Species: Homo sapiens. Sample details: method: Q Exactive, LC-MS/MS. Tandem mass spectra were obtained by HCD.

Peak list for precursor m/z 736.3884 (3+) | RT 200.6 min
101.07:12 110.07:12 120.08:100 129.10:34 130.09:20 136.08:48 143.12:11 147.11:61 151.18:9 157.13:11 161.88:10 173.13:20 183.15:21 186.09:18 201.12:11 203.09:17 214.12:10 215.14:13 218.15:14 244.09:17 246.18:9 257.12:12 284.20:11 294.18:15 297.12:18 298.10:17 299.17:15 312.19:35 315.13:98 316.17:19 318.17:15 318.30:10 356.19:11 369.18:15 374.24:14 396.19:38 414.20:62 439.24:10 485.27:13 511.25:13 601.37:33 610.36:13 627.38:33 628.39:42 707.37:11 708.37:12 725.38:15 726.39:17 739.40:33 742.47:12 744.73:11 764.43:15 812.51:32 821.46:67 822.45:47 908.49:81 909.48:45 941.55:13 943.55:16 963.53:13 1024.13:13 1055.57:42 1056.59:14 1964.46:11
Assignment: QDAVPLTLGQEFSGYVQQVK 0.99
Mods: none; Elemental formula: C99H155N25O32; Theoretical neutral mass: 2206.1270 Da; Cleavages seen: 13 of 19; Protein match: Fumarate hydratase, mitochondrial (FH, P07954); Location: 237-256; Measured neutral mass: 2206.143 Da
Peak assignments: 101.07 (a1) | 120.08 (immonium F) | 129.10 (y1-H2O) | 130.09 (y1-NH3) | 136.08 (immonium Y) | 147.11 (y1) | 186.09 (int. GQ) | 215.14 (int. LT) | 244.09 (b2) | 246.18 (y2) | 257.12 (int. QQ) | 294.18 (int. PLT-H2O) | 297.12 (b3-H2O) | 298.10 (b3-NH3) | 299.17 (int. LGQ) | 312.19 (int. PLT) | 315.13 (b3) | 356.19 (int. VQQ) | 374.24 (y3) | 396.19 (b4-H2O) | 414.20 (b4) | 485.27 (y4-NH3) | 511.25 (b5) | 601.37 (y5) | 610.36 (int. PLTLGQ) | 707.37 (b7-H2O) | 725.38 (b7) | 764.43 (y6) | 821.46 (y7) | 908.49 (y8) | 1055.57 (y9)